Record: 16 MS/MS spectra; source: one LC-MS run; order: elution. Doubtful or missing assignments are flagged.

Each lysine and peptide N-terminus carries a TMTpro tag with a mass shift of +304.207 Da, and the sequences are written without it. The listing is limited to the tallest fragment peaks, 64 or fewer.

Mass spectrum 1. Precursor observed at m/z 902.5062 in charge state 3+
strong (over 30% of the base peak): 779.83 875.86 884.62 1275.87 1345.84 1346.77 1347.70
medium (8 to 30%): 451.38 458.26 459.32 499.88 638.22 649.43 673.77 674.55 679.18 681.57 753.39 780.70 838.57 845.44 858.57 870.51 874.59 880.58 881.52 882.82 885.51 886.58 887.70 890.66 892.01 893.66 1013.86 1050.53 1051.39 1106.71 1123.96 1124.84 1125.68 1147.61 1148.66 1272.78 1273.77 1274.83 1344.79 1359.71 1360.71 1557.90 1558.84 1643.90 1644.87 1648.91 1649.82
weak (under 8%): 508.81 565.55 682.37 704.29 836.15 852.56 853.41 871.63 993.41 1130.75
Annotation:
| m/z | ion |
|---|---|
| 993.41 | y6 |
| 1274.83 | y9 |
| 681.57 | y10++ |
| 1557.90 | y12 |
| 779.83 | y12++ |
| 836.15 | y13++ |
| 886.58 | y14++ |
| 704.29 | b4 |
| 1147.61 | b8 |
| 874.59 | y5-H2O |
| 1344.79 | y10-NH3 |
| 1130.75 | b8-NH3 |
| 1148.66 | b8 isotope |
| 1558.84 | y12 isotope |
Peptide matches:
- DGLNQTTIPVSPPSTTKPSR picked at isotope +1, probability 75%

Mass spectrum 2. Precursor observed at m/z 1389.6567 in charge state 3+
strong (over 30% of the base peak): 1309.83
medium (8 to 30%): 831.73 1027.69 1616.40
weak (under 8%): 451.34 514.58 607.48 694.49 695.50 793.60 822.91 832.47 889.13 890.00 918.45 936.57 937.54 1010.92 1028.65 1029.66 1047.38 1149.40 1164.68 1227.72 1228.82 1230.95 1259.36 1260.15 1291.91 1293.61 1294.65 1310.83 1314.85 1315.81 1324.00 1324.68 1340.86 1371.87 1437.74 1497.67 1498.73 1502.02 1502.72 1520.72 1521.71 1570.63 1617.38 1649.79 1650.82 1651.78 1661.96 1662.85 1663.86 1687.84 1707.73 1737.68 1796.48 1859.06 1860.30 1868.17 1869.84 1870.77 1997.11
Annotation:
| m/z | ion |
|---|---|
| 451.34 | y1 |
| 607.48 | y3 |
| 694.49 | y4 |
| 793.60 | y5 |
| 1027.69 | y7 |
| 514.58 | y7++ |
| 1227.72 | y9 |
| 1314.85 | y10 |
| 1661.96 | y13 |
| 831.73 | y13++ |
| 889.13 | y14++ |
| 1149.40 | y20++ |
| 1259.36 | y22++ |
| 1324.00 | y23++ |
| 1437.74 | y25++ |
| 1616.40 | y28++ |
| 1868.17 | y34++ |
| 936.57 | b7 |
| 1293.61 | b10 |
| 1521.71 | b12 |
| 1650.82 | b13 |
| 1870.77 | b15 |
| 1687.84 | b30++ |
| 695.50 | y4 isotope |
| 937.54 | b7 isotope |
| 1028.65 | y7 isotope |
| 1294.65 | b10 isotope |
| 1315.81 | y10 isotope |
| 1651.78 | b13 isotope |
| 1662.85 | y13 isotope |
Peptide matches:
- QGSGSSQPMEVQ(deam)EGYGFGSGDDPYSSAEPHVSGVK, probability 45%
- QGSGSSQPMEVQEGYGFGSGDDPYSSAEPHVSGVK picked at isotope +1, probability 5%

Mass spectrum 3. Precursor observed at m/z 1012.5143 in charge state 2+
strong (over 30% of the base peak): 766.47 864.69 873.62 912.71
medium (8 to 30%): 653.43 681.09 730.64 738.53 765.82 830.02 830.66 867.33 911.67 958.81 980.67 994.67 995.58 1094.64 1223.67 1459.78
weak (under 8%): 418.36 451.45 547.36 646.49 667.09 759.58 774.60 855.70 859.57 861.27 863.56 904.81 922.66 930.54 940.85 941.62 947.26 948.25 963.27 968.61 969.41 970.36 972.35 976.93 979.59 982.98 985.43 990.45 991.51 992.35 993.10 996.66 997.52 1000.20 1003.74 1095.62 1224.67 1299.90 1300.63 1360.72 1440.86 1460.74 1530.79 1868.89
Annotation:
| m/z | ion |
|---|---|
| 930.54 | y8 |
| 418.36 | b1 |
| 547.36 | b2 |
| 646.49 | b3 |
| 759.58 | b4 |
| 922.66 | b5 |
| 979.59 | b6 |
| 1094.64 | b7 |
| 1223.67 | b8 |
| 1459.78 | b10 |
| 1530.79 | b11 |
| 765.82 | b11++ |
| 830.02 | b12++ |
| 873.62 | b13++ |
| 864.69 | b13-H2O++ |
| 681.09 | b9++ or y12-H2O++ |
| 730.64 | b10++ or y13-H2O++ |
| 1003.74 | precursor-H2O++ |
| 1095.62 | b7 isotope |
| 1224.67 | b8 isotope |
Peptide matches:
- IEVLYGDEHVAQSPY, probability 99%
Formula: C86[13C]7H139N19[15N]2O29
Monoisotopic mass: 2023.0223 Da
Termini: one end was not made by the enzyme

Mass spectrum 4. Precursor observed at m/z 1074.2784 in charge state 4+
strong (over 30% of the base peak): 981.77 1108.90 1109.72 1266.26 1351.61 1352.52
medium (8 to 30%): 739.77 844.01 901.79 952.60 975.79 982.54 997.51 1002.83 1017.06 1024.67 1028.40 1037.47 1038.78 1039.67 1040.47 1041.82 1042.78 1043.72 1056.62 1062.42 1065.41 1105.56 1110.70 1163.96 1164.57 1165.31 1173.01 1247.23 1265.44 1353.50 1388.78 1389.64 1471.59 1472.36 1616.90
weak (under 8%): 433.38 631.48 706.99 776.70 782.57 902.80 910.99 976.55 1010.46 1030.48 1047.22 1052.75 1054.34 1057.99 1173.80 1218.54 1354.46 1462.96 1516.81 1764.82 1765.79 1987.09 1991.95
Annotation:
| m/z | ion |
|---|---|
| 706.99 | y6++ |
| 1108.90 | y13++ |
| 1173.01 | y14++ |
| 1265.44 | y16++ |
| 844.01 | y16+++ |
| 1471.59 | y20++ |
| 1062.42 | y23+++ |
| 1037.47 | b7 |
| 1165.31 | b9 |
| 1351.61 | b11 |
| 782.57 | b13++ |
| 910.99 | b16++ |
| 1038.78 | b18++ |
| 433.38 | y1-H2O |
| 901.79 | y9++ or b16-H2O++ |
| 1352.52 | b11 isotope |
Peptide matches:
- DGDTQTDAGGEPDSLGQQPTDTPYEWDLDKK picked at isotope +2, probability 50%
- DGDTQ(deam)TDAGGEPDSLGQQPTDTPYEWDLDKK picked at isotope +1, probability 15%
- DGDTQTDAGGEPDSLGQQ(deam)PTDTPYEWDLDKK picked at isotope +1, probability 10%
- DGDTQTDAGGEPDSLGQ(deam)QPTDTPYEWDLDKK picked at isotope +1, probability 10%

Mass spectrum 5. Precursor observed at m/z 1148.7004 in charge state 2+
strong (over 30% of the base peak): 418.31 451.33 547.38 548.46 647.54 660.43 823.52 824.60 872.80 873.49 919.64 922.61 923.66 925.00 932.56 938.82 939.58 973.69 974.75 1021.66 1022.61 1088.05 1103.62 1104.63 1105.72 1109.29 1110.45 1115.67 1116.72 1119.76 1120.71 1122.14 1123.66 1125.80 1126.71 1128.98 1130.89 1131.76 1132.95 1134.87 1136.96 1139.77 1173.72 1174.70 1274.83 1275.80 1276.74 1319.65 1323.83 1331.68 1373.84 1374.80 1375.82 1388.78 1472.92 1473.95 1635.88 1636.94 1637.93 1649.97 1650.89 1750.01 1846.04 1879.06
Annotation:
| m/z | ion |
|---|---|
| 451.33 | y1 |
| 647.54 | y3 |
| 973.69 | y6 |
| 1173.72 | y8 |
| 1274.83 | y9 |
| 1373.84 | y10 |
| 1472.92 | y11 |
| 1635.88 | y12 |
| 418.31 | b1 |
| 547.38 | b2 |
| 660.43 | b3 |
| 823.52 | b4 |
| 922.61 | b5 |
| 1021.66 | b6 |
| 974.75 | y6 isotope |
Peptide matches:
- LEIYVVTAEGLRPVK picked at isotope +1, probability 99%
Formula: C94[13C]14H181N21[15N]4O28
Monoisotopic mass: 2294.3859 Da

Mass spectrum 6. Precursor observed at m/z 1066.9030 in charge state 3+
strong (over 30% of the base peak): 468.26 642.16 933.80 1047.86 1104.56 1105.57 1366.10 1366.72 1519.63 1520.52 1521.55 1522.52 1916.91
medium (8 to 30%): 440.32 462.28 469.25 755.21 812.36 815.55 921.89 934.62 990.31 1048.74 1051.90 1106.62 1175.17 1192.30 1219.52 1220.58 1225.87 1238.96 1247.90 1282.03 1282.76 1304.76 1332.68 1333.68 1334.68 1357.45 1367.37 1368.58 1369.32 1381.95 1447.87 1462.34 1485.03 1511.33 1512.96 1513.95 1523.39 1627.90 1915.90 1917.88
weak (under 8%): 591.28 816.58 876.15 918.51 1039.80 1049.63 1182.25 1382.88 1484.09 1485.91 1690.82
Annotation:
| m/z | ion |
|---|---|
| 462.28 | y4 |
| 591.28 | y5 |
| 918.51 | y8 |
| 1104.56 | y9 |
| 1219.52 | y10 |
| 1332.68 | y11 |
| 1447.87 | y12 |
| 1690.82 | y14 |
| 1916.91 | y16 |
| 1175.17 | y17++ |
| 1225.87 | y18++ |
| 1282.03 | y19++ |
| 1366.10 | y21++ |
| 468.26 | b1 |
| 1282.76 | b6 |
| 642.16 | b6++ |
| 755.21 | b8++ |
| 812.36 | b9++ |
| 933.80 | b11++ |
| 1047.86 | b13++ |
| 1304.76 | b17++ |
| 1369.32 | b18++ |
| 1462.34 | b20++ |
| 1512.96 | b21++ |
| 1357.45 | y21-H2O++ |
| 440.32 | a1 |
| 469.25 | b1 isotope |
| 1105.57 | y9 isotope |
| 1333.68 | y11 isotope |
| 1917.88 | y16 isotope |
Peptide matches:
- YPALTKPEN(deam)QDIDWTLLEGETR, probability 65%
- YPALTKPENQ(deam)DIDWTLLEGETR, probability 30%

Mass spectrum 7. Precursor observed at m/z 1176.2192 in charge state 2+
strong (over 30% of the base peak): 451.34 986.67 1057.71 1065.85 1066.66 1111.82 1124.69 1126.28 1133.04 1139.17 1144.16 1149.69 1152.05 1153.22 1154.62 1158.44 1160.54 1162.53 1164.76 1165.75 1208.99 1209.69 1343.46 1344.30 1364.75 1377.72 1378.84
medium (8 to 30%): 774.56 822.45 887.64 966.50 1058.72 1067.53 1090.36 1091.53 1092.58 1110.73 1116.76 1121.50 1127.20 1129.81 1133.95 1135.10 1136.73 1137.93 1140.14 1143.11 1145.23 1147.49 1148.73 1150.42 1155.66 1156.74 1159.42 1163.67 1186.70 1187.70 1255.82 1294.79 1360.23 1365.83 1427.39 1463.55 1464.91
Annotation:
| m/z | ion |
|---|---|
| 451.34 | y1 |
| 1164.76 | y8 |
| 1364.75 | y10 |
| 774.56 | b4 |
| 887.64 | b5 |
| 986.67 | b6 |
| 1057.71 | b7 |
| 1186.70 | b8 |
| 822.45 | y4-H2O |
| 1255.82 | a9 |
| 1165.75 | y8 isotope |
| 1365.83 | y10 isotope |
Peptide matches:
- IEQVIVAEPGAVLLYK picked at isotope +1, probability 60%

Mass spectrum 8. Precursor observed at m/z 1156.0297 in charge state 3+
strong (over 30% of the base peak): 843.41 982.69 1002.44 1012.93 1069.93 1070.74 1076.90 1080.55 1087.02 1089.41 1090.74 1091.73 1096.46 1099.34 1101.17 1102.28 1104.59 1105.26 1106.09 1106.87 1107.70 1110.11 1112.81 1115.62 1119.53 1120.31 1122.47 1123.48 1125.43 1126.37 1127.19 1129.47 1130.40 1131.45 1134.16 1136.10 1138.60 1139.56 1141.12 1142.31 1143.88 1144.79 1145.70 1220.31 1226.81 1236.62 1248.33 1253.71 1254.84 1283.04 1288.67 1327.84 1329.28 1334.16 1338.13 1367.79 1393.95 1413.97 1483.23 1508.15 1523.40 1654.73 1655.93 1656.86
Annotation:
| m/z | ion |
|---|---|
| 1143.88 | y8 |
| 1106.87 | y15++ |
| 1138.60 | b7 |
| 1253.71 | b8 |
| 1012.93 | b12++ |
| 1076.90 | b13++ |
| 1105.26 | b14++ |
| 1508.15 | b22++ |
| 1139.56 | b7 isotope |
| 1144.79 | y8 isotope |
Peptide matches:
- NELHNLLDKPQLQGIPVLVLGNK picked at isotope +1, probability 50%

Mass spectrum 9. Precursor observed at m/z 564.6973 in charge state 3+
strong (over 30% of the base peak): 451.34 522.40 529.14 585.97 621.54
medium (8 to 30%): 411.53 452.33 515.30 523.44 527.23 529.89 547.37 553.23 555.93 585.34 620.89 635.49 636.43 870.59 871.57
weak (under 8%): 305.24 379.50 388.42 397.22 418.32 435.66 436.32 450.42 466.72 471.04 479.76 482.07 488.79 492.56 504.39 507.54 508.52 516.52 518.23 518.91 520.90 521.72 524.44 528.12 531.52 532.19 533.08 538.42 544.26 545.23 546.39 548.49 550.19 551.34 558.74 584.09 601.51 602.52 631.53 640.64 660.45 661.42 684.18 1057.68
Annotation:
| m/z | ion |
|---|---|
| 451.34 | y1 |
| 522.40 | y2 |
| 635.49 | y3 |
| 411.53 | y4++ |
| 418.32 | b1 |
| 547.37 | b2 |
| 660.45 | b3 |
| 870.59 | b5 |
| 529.14 | b6++ |
| 585.34 | b7++ |
| 620.89 | b8++ |
| 504.39 | y2-H2O |
| 452.33 | y1 isotope |
| 523.44 | y2 isotope |
Peptide matches:
- LELPLWLAK picked at isotope +1, probability 99%
Formula: C70[13C]14H137N13[15N]4O18
Monoisotopic mass: 1690.0679 Da

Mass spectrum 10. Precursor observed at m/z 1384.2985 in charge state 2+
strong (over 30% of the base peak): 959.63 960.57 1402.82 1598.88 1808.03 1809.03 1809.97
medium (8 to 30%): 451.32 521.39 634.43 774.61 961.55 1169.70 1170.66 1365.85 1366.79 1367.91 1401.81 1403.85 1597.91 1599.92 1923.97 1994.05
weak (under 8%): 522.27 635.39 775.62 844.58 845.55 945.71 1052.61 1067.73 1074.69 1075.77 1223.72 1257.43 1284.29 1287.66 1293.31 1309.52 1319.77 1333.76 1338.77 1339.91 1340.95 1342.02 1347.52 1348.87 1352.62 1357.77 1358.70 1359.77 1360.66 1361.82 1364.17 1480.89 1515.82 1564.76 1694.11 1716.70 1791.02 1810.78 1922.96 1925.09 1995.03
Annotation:
| m/z | ion |
|---|---|
| 451.32 | y1 |
| 774.61 | y4 |
| 945.71 | y6 |
| 1074.69 | y7 |
| 1401.81 | y10 |
| 1597.91 | y12 |
| 1808.03 | y14 |
| 521.39 | b2 |
| 634.43 | b3 |
| 844.58 | b5 |
| 959.63 | b6 |
| 1169.70 | b8 |
| 1365.85 | b10 |
| 1287.66 | y9-NH3 |
| 1694.11 | y13-NH3 |
| 1791.02 | y14-NH3 |
| 522.27 | b2 isotope |
| 635.39 | b3 isotope |
| 775.62 | y4 isotope |
| 845.55 | b5 isotope |
| 960.57 | b6 isotope |
Peptide matches:
- SELPLDPLPVPTEEGNPLLK picked at isotope +1, probability 85%
- SELPLDPLPVPTEEGN(deam)PLLK, probability 10%
Formula: C114[13C]14H210N24[15N]4O38
Monoisotopic mass: 2765.5712 Da

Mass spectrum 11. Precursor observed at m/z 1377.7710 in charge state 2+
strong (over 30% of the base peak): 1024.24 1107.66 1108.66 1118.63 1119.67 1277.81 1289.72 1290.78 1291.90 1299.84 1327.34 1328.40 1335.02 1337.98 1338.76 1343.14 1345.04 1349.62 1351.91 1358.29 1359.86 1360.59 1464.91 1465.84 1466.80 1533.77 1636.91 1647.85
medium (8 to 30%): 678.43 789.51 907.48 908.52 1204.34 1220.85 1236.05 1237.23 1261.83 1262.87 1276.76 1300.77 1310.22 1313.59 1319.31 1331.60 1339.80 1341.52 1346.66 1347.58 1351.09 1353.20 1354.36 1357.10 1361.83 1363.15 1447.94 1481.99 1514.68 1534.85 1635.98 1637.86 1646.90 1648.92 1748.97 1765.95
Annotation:
| m/z | ion |
|---|---|
| 678.43 | y3 |
| 907.48 | y5 |
| 1107.66 | y7 |
| 1220.85 | y8 |
| 1464.91 | y10 |
| 1636.91 | y12 |
| 1765.95 | y13 |
| 789.51 | b4 |
| 1118.63 | b7 |
| 1290.78 | b9 |
| 1534.85 | b11 |
| 1647.85 | b12 |
| 1748.97 | b13 |
| 1108.66 | y7 isotope |
| 1119.67 | b7 isotope |
| 1291.90 | b9 isotope |
| 1637.86 | y12 isotope |
| 1648.92 | b12 isotope |
Peptide matches:
- LEELSLEGN(deam)PFLTVNDNLK, probability 60%
- LEELSLEGNPFLTVNDNLK picked at isotope +1, probability 20%

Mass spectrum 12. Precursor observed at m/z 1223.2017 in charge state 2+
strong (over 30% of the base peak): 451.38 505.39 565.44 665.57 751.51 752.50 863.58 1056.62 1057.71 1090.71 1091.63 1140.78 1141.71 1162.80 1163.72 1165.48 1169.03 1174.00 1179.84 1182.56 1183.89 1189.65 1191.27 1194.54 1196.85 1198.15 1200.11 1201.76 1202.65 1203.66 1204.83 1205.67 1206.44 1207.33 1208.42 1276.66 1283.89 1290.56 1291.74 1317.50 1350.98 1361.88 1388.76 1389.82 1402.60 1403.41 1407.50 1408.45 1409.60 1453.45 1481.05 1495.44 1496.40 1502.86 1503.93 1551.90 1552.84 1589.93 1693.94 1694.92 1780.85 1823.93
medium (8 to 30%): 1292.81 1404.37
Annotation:
| m/z | ion |
|---|---|
| 451.38 | y1 |
| 665.57 | y3 |
| 1056.62 | y6 |
| 1694.92 | y12 |
| 1823.93 | y13 |
| 751.51 | b4 |
| 1276.66 | b9 |
| 1389.82 | b10 |
| 1552.84 | b11 |
| 752.50 | b4 isotope |
Peptide matches:
- FGIEPN(deam)AELIYEVTLK, probability 40%
- FGIEPNAELIYEVTLK picked at isotope +1, probability 25%

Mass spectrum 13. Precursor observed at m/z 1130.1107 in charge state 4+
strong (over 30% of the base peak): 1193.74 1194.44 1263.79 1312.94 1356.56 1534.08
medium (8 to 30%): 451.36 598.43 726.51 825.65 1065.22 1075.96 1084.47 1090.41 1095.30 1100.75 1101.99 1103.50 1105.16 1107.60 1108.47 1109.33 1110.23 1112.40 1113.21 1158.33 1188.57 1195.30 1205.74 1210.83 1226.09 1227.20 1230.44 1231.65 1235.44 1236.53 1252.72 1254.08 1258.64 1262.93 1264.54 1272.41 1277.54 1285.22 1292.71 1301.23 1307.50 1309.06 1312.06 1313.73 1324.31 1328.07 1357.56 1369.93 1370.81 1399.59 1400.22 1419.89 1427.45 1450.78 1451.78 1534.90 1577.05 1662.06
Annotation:
| m/z | ion |
|---|---|
| 451.36 | y1 |
| 598.43 | y2 |
| 726.51 | y3 |
| 825.65 | y4 |
| 1534.08 | y26++ |
| 1450.78 | b10 |
| 1262.93 | b20++ |
| 1369.93 | b22++ |
| 1577.05 | b26++ |
| 1662.06 | b28++ |
| 1263.79 | b8-NH3 |
| 1451.78 | b10 isotope |
Peptide matches:
- MDVLQFLEGIPVDENAVHVLVDNN(deam)GQGLGQALVQFK picked at isotope +1, probability 50%
- MDVLQFLEGIPVDENAVHVLVDN(deam)NGQGLGQALVQFK picked at isotope +1, probability 15%
- MDVLQFLEGIPVDENAVHVLVDNNGQGLGQALVQFK picked at isotope +2, probability 10%
- MDVLQFLEGIPVDEN(deam)AVHVLVDNNGQGLGQALVQFK picked at isotope +1, probability 10%

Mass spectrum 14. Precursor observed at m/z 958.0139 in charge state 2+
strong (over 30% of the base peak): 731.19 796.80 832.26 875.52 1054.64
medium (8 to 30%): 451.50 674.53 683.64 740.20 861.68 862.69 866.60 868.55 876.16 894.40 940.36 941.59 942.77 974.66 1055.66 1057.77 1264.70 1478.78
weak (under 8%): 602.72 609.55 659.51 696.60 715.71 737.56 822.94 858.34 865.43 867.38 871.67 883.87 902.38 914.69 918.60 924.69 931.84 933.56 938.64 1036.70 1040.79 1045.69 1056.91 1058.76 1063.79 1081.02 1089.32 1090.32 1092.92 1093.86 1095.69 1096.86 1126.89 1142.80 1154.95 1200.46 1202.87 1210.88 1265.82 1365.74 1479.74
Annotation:
| m/z | ion |
|---|---|
| 861.68 | y8 |
| 974.66 | y9 |
| 737.56 | b4 |
| 941.59 | b6 |
| 1054.64 | b7 |
| 1264.70 | b9 |
| 1365.74 | b10 |
| 1478.78 | b11 |
| 1036.70 | b7-H2O |
| 862.69 | y8 isotope |
| 942.77 | b6 isotope |
| 1055.66 | b7 isotope |
| 1265.82 | b9 isotope |
Peptide matches:
- MDADGFLPITLIASF, probability 90%
Formula: C83[13C]7H140N16[15N]2O25S
Monoisotopic mass: 1914.0133 Da
Termini: one end was not made by the enzyme

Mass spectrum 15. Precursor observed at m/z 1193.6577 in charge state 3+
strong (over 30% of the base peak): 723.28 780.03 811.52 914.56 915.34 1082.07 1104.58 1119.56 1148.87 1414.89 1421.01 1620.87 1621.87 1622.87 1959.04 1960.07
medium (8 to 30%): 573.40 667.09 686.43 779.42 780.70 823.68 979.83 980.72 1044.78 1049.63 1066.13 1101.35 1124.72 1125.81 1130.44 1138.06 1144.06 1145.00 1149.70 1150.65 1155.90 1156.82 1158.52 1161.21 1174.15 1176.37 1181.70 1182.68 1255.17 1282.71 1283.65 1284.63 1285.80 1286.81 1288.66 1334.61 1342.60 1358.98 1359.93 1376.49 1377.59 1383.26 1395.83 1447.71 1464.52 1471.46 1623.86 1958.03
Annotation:
| m/z | ion |
|---|---|
| 573.40 | y5 |
| 686.43 | y6 |
| 1124.72 | y10 |
| 1181.70 | y11 |
| 1282.71 | y12 |
| 1395.83 | y13 |
| 1620.87 | y15 |
| 1958.03 | b16 |
| 979.83 | b16++ |
| 1148.87 | b19++ |
Peptide matches:
- VAPEEGSDLELLSSLLPQLTGPVLELPEATR picked at isotope +1, probability 45%
- VAPEEGSDLELLSSLLPQ(deam)LTGPVLELPEATR, probability 15%

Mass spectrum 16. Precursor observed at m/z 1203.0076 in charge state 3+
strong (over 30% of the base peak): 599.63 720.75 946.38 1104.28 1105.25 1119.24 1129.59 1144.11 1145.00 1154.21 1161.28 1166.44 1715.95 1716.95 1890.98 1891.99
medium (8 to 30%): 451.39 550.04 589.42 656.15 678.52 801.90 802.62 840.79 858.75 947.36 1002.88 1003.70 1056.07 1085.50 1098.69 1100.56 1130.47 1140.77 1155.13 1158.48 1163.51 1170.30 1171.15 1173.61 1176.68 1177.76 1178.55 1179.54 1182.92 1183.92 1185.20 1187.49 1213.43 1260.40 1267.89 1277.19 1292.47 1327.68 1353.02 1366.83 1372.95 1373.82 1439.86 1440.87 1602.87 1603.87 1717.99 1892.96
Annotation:
| m/z | ion |
|---|---|
| 451.39 | y1 |
| 678.52 | y3 |
| 1267.89 | y8 |
| 1366.83 | y9 |
| 1890.98 | y14 |
| 946.38 | y14++ |
| 1002.88 | y15++ |
| 589.42 | b3 |
| 1098.69 | b8 |
| 550.04 | b8++ |
| 599.63 | b9++ |
| 1439.86 | b11 |
| 1602.87 | b12 |
| 1715.95 | b13 |
| 858.75 | b13++ |
| 1056.07 | b17++ |
| 1170.30 | b19++ |
| 1372.95 | b22++ |
| 1161.28 | b19-H2O++ |
| 1440.87 | b11 isotope |
| 1603.87 | b12 isotope |
| 1716.95 | b13 isotope |
| 1891.99 | y14 isotope |
Peptide matches:
- GVQPLLDAVLEYLPNPSEVQNYAILNK picked at isotope +1, probability 75%
- GVQPLLDAVLEYLPNPSEVQN(deam)YAILNK, probability 10%

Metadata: The origin of the sample is Homo sapiens. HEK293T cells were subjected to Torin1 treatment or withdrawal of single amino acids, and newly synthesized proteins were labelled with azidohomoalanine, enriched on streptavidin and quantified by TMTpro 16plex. The sample: strain: HEK293T; material: cultured cells; extract: AHA-labelled newly synthesized proteins, streptavidin enrichment. Proteins were digested with trypsin. Acquisition: CID on Orbitrap Fusion Lumos. Fragment masses are of low resolution, good to about 0.5 m/z.